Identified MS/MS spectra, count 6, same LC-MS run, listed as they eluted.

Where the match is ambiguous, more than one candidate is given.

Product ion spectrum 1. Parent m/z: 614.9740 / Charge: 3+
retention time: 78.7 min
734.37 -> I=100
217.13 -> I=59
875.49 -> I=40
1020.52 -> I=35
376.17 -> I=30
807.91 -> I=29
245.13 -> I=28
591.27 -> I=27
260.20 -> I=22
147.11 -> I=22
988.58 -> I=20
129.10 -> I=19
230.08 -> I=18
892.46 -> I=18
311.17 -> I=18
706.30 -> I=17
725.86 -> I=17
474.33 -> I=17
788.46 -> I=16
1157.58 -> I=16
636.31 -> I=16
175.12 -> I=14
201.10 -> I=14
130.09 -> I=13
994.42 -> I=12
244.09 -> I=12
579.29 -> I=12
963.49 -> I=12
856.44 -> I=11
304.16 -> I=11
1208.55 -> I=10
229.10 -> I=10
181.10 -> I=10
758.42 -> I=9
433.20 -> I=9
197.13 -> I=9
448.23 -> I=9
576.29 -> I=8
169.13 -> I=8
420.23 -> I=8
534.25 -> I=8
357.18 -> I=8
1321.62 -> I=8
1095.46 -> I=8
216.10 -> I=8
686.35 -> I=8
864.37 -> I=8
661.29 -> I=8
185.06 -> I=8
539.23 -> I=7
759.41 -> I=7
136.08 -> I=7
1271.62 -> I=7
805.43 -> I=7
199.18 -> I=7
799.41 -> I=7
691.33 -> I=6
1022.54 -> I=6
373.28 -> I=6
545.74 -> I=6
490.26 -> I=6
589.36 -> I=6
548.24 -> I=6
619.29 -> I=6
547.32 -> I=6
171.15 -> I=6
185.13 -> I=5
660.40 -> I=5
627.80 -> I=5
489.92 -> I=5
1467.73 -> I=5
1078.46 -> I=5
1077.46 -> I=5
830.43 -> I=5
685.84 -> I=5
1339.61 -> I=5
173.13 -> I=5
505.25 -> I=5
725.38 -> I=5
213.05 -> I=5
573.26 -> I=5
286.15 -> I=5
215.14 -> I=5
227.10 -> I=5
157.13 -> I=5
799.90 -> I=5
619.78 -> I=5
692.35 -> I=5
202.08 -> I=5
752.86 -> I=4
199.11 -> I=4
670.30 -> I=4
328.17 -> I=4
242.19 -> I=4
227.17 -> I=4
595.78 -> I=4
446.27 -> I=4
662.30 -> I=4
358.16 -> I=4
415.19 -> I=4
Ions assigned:
- 129.10: y1-H2O+
- 130.09: y1-NH3+
- 147.11: y1+
- 169.13: internal-PV-CO
- 197.13: internal-PV
- 199.18: internal-LL-CO
- 201.10: a2+
- 215.14: internal-TL
- 216.10: internal-GAS
- 217.13: internal-PF-CO
- 227.17: internal-LL
- 229.10: b2+
- 242.19: y2-H2O+
- 245.13: internal-PF
- 260.20: y2+
- 311.17: internal-PVN
- 358.16: b3-H2O+
- 373.28: y3+
- 376.17: b3+
- 448.23: internal-PVNH
- 474.33: y4+
- 489.92: y14+++
- 490.26: y14+++ isotope
- 505.25: internal-PVNHG
- 576.29: internal-PVNHGA
- 579.29: y11++
- 589.36: y5+
- 627.80: y12-NH3++
- 636.31: y12++
- 685.84: y13++
- 686.35: y13++ isotope
- 692.35: internal-PFPVNH
- 725.38: y14-H2O++
- 725.86: y14-NH3++
- 734.37: y14++
- 805.43: y7+
- 807.91: y15++
- 856.44: y16++
- 892.46: y8+
- 963.49: y9+
- 1020.52: y10+
- 1157.58: y11+
- 1271.62: y12+
- 1467.73: y14+
Candidates:
#1 MPFPVNHGASSEDTLLK 99%
Modified residues: none

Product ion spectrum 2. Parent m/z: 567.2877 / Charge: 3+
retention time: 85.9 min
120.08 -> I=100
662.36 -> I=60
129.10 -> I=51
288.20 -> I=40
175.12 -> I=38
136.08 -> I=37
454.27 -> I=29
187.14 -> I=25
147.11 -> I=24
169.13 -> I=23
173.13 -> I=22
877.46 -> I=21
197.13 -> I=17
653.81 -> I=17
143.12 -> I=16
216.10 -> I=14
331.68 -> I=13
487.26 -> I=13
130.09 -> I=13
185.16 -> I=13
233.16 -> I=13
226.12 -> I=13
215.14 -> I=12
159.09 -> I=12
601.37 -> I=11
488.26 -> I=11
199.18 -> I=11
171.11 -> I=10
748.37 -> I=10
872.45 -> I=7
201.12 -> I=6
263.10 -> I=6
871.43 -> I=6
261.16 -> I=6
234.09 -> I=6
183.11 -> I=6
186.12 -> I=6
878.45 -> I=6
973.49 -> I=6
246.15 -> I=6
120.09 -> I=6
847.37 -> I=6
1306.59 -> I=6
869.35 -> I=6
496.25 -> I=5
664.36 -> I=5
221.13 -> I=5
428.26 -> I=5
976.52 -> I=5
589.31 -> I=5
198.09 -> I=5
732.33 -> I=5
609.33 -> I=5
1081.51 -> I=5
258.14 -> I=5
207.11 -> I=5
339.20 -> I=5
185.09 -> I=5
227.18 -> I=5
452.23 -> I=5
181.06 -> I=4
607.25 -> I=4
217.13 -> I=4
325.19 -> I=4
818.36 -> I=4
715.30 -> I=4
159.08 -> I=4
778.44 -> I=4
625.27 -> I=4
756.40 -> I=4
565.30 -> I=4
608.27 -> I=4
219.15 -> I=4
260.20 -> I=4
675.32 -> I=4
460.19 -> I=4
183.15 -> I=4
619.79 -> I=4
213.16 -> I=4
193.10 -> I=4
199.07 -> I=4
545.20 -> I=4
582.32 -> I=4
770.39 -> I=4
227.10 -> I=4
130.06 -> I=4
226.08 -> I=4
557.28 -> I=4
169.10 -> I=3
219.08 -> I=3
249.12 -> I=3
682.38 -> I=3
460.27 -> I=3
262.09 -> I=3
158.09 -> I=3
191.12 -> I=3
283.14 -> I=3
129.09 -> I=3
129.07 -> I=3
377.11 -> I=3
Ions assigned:
- 120.08: imm F
- 136.08: imm Y
- 158.09: y1-NH3+
- 175.12: y1+
- 219.08: b2+
- 325.19: internal-PLN
- 331.68: y5++
- 339.20: internal-QPL
- 452.23: y3+
- 460.19: b5-H2O+
- 565.30: y4+
- 607.25: b6-H2O+
- 625.27: b6+
- 662.36: y5+
- 877.46: y7+
- 976.52: y8+
Candidates:
#1 MSTGTFVVSQPLNYR 99%
Modified residues: none

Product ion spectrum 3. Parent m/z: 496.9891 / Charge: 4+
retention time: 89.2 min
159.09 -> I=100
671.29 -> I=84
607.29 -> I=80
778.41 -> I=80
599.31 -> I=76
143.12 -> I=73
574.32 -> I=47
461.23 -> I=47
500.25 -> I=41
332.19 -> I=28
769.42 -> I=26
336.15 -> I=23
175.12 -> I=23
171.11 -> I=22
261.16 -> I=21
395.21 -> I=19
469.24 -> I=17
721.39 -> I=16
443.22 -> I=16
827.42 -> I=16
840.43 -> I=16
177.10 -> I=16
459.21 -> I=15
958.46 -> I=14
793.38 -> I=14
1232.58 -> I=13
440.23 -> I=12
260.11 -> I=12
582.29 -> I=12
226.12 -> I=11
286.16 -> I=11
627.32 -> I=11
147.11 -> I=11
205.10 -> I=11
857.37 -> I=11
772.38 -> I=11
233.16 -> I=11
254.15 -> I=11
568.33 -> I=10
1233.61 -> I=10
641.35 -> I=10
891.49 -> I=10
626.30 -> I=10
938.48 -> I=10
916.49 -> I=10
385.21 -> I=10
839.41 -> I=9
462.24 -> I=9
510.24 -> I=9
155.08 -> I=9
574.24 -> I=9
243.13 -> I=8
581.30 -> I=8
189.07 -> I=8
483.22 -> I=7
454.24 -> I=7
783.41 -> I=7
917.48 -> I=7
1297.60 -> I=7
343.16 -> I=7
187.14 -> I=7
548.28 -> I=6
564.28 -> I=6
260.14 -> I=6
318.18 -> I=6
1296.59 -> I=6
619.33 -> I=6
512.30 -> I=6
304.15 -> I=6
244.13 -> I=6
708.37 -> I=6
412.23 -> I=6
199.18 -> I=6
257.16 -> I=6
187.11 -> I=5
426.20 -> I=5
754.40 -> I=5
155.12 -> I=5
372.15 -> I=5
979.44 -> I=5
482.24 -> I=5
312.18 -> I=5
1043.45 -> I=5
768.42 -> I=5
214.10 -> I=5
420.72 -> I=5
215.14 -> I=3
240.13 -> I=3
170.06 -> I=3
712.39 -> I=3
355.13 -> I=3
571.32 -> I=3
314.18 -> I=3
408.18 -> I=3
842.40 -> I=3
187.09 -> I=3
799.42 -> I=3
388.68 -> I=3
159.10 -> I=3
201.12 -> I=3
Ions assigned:
- 143.12: a2+
- 159.09: imm W
- 171.11: b2+
- 175.12: y1+
- 254.15: internal-PGV
- 260.11: internal-MGA
- 304.15: y5-CH4SO++
- 312.18: y2+
- 336.15: y5++
- 395.21: y3-CH4SO+
- 440.23: internal-PGVW
- 459.21: y3+
- 510.24: y4-CH4SO+
- 574.24: y4+
- 607.29: y5-CH4SO+
- 671.29: y5+
- 793.38: y6-CH4SO+
- 842.40: y14++
- 857.37: y6+
- 1043.45: y7+
- 1296.59: y10+
- 1297.60: y10+ isotope
Candidates:
#1 AVMGAMKPGVWWPDM[Oxidation]HR 99%
Modified residues: oxidation on M15

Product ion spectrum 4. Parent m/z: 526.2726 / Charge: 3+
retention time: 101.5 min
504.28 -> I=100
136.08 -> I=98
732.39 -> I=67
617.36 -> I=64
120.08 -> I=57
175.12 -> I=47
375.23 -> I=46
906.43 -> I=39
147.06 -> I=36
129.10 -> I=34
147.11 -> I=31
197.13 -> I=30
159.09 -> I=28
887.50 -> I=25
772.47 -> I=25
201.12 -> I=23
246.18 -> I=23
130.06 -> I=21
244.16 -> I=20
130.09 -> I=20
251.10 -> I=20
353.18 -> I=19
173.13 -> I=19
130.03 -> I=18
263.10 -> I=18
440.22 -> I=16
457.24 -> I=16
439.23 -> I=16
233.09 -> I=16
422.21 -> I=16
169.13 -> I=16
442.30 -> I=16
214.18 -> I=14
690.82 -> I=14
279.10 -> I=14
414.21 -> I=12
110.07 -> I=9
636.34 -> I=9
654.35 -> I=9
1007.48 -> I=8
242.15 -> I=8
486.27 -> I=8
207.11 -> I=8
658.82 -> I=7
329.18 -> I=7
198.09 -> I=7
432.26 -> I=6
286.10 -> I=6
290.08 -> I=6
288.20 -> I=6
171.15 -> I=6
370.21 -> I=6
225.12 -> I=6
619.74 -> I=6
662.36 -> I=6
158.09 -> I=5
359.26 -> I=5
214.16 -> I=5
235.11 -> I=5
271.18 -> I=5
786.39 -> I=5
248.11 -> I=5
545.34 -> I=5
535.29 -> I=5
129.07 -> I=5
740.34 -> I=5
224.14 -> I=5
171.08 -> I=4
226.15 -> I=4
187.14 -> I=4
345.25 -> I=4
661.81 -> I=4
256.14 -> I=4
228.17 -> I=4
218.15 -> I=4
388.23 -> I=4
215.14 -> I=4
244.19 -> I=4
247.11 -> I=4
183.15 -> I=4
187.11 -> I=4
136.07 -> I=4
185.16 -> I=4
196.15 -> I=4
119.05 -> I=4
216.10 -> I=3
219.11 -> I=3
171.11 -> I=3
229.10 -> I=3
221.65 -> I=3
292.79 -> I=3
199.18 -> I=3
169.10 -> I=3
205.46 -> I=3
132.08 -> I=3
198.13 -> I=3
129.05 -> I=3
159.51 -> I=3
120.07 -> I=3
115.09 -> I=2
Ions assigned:
- 158.09: y1-NH3+
- 175.12: y1+
- 214.16: a2+
- 224.14: b2-H2O+
- 225.12: b2-NH3+
- 242.15: b2+
- 271.18: y2-NH3+
- 288.20: y2+
- 329.18: internal-LQS
- 353.18: b3-NH3+
- 370.21: b3+
- 375.23: y3+
- 439.23: b4-H2O+
- 440.22: b4-NH3+
- 457.24: b4+
- 486.27: y4-H2O+
- 504.28: y4+
- 617.36: y5+
- 654.35: b6-NH3+
- 732.39: y6+
- 906.43: y7+
- 1007.48: y8+
Candidates:
#1 QLQSLTC[Propionamide]DLESLR 99%
Modified residues: propionamide on C7

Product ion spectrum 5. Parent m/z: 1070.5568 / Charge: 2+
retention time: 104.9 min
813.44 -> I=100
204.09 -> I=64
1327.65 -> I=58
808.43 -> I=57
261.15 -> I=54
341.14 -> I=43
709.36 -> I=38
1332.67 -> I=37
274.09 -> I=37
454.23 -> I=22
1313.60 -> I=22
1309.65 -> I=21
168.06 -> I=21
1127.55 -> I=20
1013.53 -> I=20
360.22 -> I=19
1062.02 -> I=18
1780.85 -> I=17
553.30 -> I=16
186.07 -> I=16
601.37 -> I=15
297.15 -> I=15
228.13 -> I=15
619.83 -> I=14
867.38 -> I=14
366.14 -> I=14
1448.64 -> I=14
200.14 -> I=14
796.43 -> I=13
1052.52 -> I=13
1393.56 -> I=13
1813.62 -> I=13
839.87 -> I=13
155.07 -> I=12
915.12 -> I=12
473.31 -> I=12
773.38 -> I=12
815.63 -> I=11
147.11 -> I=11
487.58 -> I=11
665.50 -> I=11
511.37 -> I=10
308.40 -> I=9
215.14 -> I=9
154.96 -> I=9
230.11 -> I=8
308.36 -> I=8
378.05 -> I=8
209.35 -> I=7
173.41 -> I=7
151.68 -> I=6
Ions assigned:
- 147.11: y1+
- 200.14: a2+
- 228.13: b2+
- 261.15: y2+
- 297.15: b3-H2O+
- 341.14: internal-PDQ
- 360.22: y3+
- 454.23: internal-LPDQ
- 473.31: y4+
- 601.37: y5+
- 709.36: b7+
- 796.43: y7-NH3+
- 808.43: b8+
- 813.44: y7+
- 1013.53: y19++
- 1062.02: prec-NH3++
- 1127.55: b11+
- 1309.65: b13-H2O+
- 1327.65: b13+
- 1332.67: y12+
- 1780.85: b17+
Candidates:
#1 NLSLSGHVGFDSLPDQLVNK 99%
Modified residues: none

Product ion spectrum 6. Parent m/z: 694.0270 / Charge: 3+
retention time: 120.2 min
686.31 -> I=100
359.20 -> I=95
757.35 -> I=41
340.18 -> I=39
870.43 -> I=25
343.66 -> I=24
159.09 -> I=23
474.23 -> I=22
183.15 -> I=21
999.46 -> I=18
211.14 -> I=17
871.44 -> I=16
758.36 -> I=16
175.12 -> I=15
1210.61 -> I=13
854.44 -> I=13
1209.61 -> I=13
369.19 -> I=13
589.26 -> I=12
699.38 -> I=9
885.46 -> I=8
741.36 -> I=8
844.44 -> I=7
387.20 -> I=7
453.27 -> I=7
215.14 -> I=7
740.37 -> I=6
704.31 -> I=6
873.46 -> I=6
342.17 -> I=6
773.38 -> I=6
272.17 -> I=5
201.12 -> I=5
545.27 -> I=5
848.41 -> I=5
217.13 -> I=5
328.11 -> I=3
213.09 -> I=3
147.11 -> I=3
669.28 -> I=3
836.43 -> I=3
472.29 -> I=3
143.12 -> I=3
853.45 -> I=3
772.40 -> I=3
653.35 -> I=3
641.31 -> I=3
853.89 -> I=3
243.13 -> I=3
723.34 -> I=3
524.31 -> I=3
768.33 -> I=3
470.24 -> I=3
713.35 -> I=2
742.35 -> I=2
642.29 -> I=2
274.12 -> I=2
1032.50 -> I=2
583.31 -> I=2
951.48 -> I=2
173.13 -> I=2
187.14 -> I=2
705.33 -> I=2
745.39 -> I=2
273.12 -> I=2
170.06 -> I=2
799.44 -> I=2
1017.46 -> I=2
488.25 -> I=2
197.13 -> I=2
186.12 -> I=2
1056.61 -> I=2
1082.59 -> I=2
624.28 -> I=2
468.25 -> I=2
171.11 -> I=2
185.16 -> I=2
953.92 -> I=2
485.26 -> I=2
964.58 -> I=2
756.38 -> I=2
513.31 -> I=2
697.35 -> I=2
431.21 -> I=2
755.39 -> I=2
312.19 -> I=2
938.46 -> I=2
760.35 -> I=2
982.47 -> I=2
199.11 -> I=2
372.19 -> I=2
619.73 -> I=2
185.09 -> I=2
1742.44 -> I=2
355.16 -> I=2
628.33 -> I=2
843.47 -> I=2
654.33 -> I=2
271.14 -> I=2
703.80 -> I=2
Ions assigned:
- 159.09: imm W
- 173.13: a2+
- 175.12: y1+
- 183.15: internal-PI-CO
- 185.09: internal-PS
- 187.14: internal-LT-CO
- 197.13: internal-VP
- 201.12: b2+
- 211.14: internal-PI
- 213.09: internal-PD
- 215.14: internal-LT
- 243.13: internal-IE
- 271.14: internal-NGV
- 273.12: internal-TNG
- 274.12: internal-SW
- 328.11: internal-PDD
- 340.18: internal-PIE
- 342.17: y3-NH3+
- 343.66: y6++
- 359.20: y3+
- 369.19: b3-H2O+
- 372.19: internal-TNGV
- 387.20: b3+
- 453.27: internal-PIEI
- 474.23: y4+
- 488.25: internal-SWLT
- 524.31: internal-PIEIA
- 583.31: b5-H2O+
- 589.26: y5+
- 669.28: y6-NH3+
- 686.31: y6+
- 740.37: y14++
- 757.35: y7+
- 772.40: b7+
- 853.45: b8-H2O+
- 854.44: b8-NH3+
- 870.43: y8+
- 951.48: b9-NH3+
- 999.46: y9+
- 1209.61: y11+
- 1210.61: y11+ isotope
Candidates:
#1 ISWLTNGVPIEIAPDDPSR 95%
Modified residues: none

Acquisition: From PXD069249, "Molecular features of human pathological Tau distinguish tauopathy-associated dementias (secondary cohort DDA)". Sample from Homo sapiens. Pathological Tau was isolated from post-mortem brain tissue of people with different tauopathies to find disease-specific molecular features. This subset compares progressive supranuclear palsy, corticobasal degeneration and Pick's disease in one brain region (Brodmann area 39). Experimental condition: material: brain tissue, Brodmann area 39; extract: sarkosyl-insoluble fraction; clinical group: progressive supranuclear palsy. The enzyme used for digestion was trypsin. Run on Q Exactive HF, fragmented with HCD.